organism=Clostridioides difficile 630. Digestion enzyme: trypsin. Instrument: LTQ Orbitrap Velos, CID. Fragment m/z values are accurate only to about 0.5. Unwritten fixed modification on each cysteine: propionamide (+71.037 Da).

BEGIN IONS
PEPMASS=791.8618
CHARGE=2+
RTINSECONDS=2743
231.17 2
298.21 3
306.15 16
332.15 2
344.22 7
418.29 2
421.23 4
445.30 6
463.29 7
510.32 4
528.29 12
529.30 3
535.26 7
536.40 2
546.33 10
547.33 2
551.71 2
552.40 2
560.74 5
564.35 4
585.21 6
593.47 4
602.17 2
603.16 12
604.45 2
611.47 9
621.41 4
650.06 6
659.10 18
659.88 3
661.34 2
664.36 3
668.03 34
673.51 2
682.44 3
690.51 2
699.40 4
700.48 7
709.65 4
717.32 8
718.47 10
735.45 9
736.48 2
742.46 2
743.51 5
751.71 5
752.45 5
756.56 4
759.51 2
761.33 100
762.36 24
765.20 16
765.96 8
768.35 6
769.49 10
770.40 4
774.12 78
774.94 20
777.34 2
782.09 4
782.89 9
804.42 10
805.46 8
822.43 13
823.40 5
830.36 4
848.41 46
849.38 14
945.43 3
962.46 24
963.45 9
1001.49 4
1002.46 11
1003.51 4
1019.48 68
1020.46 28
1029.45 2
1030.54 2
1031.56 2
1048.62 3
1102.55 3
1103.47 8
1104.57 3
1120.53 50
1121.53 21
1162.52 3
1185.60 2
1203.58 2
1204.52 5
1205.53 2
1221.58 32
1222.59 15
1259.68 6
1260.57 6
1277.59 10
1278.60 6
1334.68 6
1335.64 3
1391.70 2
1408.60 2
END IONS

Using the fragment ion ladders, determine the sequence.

A precursor at m/z 791.8618 with charge 2+ means a neutral mass of 1581.709 Da.

The y ions, taken from the C-terminus, build up from water plus a proton (19.018):
y2 306.15: +287.13 = a gap consistent with C(+71.04) + L/I, or M + R, or T + W
y3 421.23: +115.08 = D
y4 535.26: +114.03 = N
y5 664.36: +129.10 = E
y6 761.33: +96.97 = P
y7 848.41: +87.08 = S
y8 962.46: +114.05 = N
y9 1019.48: +57.02 = G
y10 1120.53: +101.05 = T
y11 1221.58: +101.05 = T
y12 1334.68: +113.10 = L/I
From the end of the y ladder to the whole peptide (MH+): 248.04 = a gap consistent with F + T, or M(+15.99) + T

We read the b series from the N-terminus, starting from a proton (1.007):
b? 463.29: +462.28 = an unassigned stretch
b? 564.35: +101.06 = T
b? 621.41: +57.06 = G
b? 735.45: +114.04 = N
b? 822.43: +86.98 = S
b? 1048.62: +226.19 = a gap consistent with E + P, or L/I + L/I
b? 1162.52: +113.90 = N
b? 1277.59: +115.07 = D
b? 1408.60: +131.01 = M
Remainder from the last b ion to MH+ minus water: 156.11 = R

Sequence with mass gaps: {248.04}LTTGNSPENDMR. Each L may be isoleucine.

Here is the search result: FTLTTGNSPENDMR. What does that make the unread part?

FT weighs 248.116, for the gap of 248.04.
Peptide mass: 1581.709 Da (calculated).

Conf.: 0.99
Explained peaks: b2-H2O at 231.17; y2 at 306.15; b3-H2O at 344.22; y3 at 421.23; b4-H2O at 445.30; b4 at 463.29; y9++ at 510.32; y4 at 535.26; b5-H2O at 546.33; b5 at 564.35; a6 at 593.47; y11++ at 611.47; b6 at 621.41; y12-H2O++ at 659.10; y5 at 664.36; y12++ at 668.03; b7-H2O at 717.32; y13++ or b7-NH3 at 718.47; b7 at 735.45; b7 isotope at 736.48; y6 at 761.33; y6 isotope at 762.36; precursor-H2O++ at 782.89; b8-H2O at 804.42; b8 at 822.43; b8 isotope at 823.40; y7-H2O at 830.36; y7 at 848.41; y7 isotope at 849.38; y8-NH3 at 945.43; y8 at 962.46; y8 isotope at 963.45; y9-H2O at 1001.49; y9-NH3 at 1002.46; y9-NH3 isotope at 1003.51; y9 at 1019.48; y9 isotope at 1020.46; b10-H2O at 1030.54; b10 at 1048.62; y10-H2O at 1102.55; y10-NH3 at 1103.47; y10-NH3 isotope at 1104.57; y10 at 1120.53; y10 isotope at 1121.53; b11 at 1162.52; y11-H2O at 1203.58; y11-NH3 at 1204.52; y11-NH3 isotope at 1205.53; y11 at 1221.58; y11 isotope at 1222.59; b12-H2O at 1259.68; b12-NH3 at 1260.57; b12 at 1277.59; b12 isotope at 1278.60; y12 at 1334.68; y12 isotope at 1335.64; b13-NH3 at 1391.70; b13 at 1408.60